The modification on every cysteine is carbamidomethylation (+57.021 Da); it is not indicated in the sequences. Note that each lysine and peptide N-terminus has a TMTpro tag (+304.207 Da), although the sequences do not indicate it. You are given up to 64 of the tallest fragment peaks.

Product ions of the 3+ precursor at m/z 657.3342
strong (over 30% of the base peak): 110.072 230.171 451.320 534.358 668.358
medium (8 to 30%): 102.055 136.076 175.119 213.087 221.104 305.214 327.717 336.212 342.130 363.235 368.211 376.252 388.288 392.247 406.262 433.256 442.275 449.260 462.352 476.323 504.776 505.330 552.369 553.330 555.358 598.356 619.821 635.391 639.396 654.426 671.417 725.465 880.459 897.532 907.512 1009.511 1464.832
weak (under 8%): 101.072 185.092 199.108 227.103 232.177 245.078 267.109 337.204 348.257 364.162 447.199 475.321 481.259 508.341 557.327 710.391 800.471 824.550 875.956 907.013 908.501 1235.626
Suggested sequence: TFDPDEPEHM[Oxidation]K, secure
Calculated mass: 1968.9748 Da
Matched intensity: 48%
Cleavages seen: 7 of 10
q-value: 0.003
Peak annotations:
- 102.055: Imm-E
- 110.072: Imm-H
- 305.214: intact tag
- 336.212: y3-64^2
- 342.130: PDE internal
- 364.162: PEH internal
- 368.211: y3^2
- 406.262: b1
- 449.260: y5-64^2
- 451.320: y1
- 481.259: y5^2
- 534.358: y2-64
- 553.330: b2
- 598.356: y2
- 668.358: b3
- 671.417: y3-64

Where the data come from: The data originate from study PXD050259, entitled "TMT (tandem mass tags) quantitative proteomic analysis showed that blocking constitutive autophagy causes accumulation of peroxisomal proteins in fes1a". The sample analysed here came from Arabidopsis thaliana. Nine-day-old seedlings were lysed in SDT buffer, digested with trypsin by FASP, and 100 µg peptides per sample were TMT-labelled. The pooled peptides were fractionated and analysed by LC-MS/MS on a Q Exactive HF. Conditions of this sample: material: seedlings; medium: MS solid medium. The sample was digested using trypsin. Acquisition details: instrument Q Exactive HF, fragmentation HCD.